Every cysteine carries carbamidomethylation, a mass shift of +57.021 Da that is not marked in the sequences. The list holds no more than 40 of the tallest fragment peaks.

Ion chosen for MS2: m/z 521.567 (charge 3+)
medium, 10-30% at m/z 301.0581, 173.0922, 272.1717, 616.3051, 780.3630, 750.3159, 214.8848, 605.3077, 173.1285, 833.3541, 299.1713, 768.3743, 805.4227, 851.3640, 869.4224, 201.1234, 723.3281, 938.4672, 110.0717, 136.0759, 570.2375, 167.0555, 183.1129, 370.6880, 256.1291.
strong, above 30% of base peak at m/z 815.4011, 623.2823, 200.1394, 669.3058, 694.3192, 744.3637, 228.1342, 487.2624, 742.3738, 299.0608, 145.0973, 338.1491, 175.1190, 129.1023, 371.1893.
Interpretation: AAHSEGNTTAGLDM[Dioxidation]R
Reliability: low, 40%
Marked peaks:
175.12	y1
338.15	y2
623.28	y5
694.32	y6
750.32	b8-H2O
851.36	b9-H2O
110.07	imm H

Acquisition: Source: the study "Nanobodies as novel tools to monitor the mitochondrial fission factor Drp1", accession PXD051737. Material from Homo sapiens was analysed. Experimental condition: strain: HEK293; material: cell lysate pull-down (bound fraction); extract: nanotrap immunoprecipitation. The digesting enzyme was trypsin. Instrument for these spectra: Q Exactive HF. These are deconvoluted peaks, so an ion of higher charge, the precursor included, can appear at its 1+ m/z.